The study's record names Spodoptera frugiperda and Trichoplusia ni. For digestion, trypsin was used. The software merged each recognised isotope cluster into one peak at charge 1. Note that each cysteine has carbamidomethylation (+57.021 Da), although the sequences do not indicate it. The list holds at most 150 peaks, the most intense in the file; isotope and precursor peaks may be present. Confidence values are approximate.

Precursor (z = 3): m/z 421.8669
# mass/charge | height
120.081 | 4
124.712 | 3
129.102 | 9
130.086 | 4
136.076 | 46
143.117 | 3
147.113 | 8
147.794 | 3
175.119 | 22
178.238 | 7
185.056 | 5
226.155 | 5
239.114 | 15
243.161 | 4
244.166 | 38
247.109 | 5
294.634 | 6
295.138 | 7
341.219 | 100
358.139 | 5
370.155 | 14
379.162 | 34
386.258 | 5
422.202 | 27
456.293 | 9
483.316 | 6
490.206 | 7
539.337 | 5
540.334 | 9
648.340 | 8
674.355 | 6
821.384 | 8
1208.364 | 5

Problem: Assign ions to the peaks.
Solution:
y1 +K 147.113
y2 +P 244.166
y3 +P 341.219
y6 +GSY 648.340
b3 +MTH 370.155
y1-18 129.102
y1-17 130.086
y2-18 226.155
internal TH 239.114
Y immonium 136.076

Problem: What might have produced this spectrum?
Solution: MTHM[+15.9949]VGSYPPK
Est. probability: 98%